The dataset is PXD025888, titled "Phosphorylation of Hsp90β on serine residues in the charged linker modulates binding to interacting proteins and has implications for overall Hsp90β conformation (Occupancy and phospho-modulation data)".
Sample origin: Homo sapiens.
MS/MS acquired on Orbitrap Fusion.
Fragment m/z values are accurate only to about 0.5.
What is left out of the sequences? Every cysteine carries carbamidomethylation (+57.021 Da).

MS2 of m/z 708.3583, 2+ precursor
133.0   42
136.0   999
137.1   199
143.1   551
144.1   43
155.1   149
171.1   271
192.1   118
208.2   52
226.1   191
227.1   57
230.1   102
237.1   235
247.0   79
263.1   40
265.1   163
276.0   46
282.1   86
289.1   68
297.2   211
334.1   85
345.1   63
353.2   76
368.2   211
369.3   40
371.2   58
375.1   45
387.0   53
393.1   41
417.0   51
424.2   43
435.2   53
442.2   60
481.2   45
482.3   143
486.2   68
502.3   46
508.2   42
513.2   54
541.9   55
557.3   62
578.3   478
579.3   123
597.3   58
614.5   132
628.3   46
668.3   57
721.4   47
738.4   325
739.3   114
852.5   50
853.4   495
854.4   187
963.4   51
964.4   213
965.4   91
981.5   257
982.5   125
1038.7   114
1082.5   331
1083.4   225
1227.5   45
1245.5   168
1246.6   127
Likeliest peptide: AVYTQDCPLAAAK[Label:13C(6)15N(2)] (99%)
Molecular formula: C55[13C]6H98N14[15N]2O20S | Calculated monoisotopic mass: 1414.7006 Da | Matched intensity: 74% | Bond coverage: 11 of 12 | Source protein: Alanine--tRNA ligase, cytoplasmic (AARS1, P49588) | Position in protein: 665-677 | Taxon: Homo sapiens | Order not fixed by the main ion series: A1-V2
What each peak is: y1 155.1, y2 226.1, y3 297.2, y4 368.2, y5 481.2, y6 578.3, y7 738.4, y8 853.4, y9 981.5, y10 1082.5, y10 2+ 541.9, y11 1245.5, b2 171.1, b3 334.1, b4 435.2, y2-H2O 208.2, y7-NH3 721.4, y9-H2O 963.4, y9-NH3 964.4, y9-H2O 2+ 482.3, y11-H2O 1227.5, y11-H2O 2+ 614.5, b4-H2O 417.0, a2 143.1, immonium Y 136.0, y4 iso1 369.3, y6 iso1 579.3, y7 iso1 739.3, y8 iso1 854.4, y9-NH3 iso1 965.4, y9 iso1 982.5, y10 iso1 1083.4, y11 iso1 1246.6